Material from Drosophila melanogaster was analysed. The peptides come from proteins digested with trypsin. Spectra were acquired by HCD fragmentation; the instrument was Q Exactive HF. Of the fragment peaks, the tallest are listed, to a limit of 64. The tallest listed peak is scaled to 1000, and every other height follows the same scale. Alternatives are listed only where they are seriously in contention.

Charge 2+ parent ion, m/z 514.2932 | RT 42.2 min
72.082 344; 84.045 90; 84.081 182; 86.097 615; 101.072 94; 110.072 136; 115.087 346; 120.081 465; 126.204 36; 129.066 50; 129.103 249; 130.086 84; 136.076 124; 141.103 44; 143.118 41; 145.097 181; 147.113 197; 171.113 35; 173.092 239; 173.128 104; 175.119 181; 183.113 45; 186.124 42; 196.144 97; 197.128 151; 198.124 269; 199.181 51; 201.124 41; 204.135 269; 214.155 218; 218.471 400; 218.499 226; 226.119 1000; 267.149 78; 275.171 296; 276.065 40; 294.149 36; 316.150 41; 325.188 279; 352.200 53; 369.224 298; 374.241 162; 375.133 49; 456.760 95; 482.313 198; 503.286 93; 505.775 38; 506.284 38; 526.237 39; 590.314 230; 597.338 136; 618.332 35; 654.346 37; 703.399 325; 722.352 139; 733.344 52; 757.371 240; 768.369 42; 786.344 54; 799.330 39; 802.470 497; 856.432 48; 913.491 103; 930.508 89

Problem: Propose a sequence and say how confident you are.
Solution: {"PQVLSEVAGK": "99%"}

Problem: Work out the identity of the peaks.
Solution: Imm-V = 72.082 | Imm-E-H2O = 84.045 | Imm-K-NH3 = 84.081 | Imm-L/I = 86.097 | Imm-Q = 101.072 | int. AG = 129.066 | y1-H2O = 129.103 | y1-NH3 = 130.086 | int. VA-CO = 143.118 | y1 = 147.113 | int. VA = 171.113 | int. LS-CO = 173.128 | int. LS-H2O = 183.113 | y2-H2O = 186.124 | a2 = 198.124 | int. LS = 201.124 | y2 = 204.135 | b2 = 226.119 | y3 = 275.171 | int. SEV = 316.150 | b3 = 325.188 | y7++ = 352.200 | y4 = 374.241 | y9-H2O++ = 456.760 | y5 = 503.286 | precursor-NH3++ = 505.775 | y6 = 590.314 | b6 = 654.346 | y7 = 703.399 | y8 = 802.470 | y9-NH3 = 913.491

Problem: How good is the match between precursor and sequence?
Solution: The theoretical value, m/z 514.2928, yields a relative error of +0.9 ppm.

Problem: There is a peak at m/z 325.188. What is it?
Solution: The ion b3 gives the peak at m/z 325.188; it corresponds to the first 3 residues (PQV), charge 1+.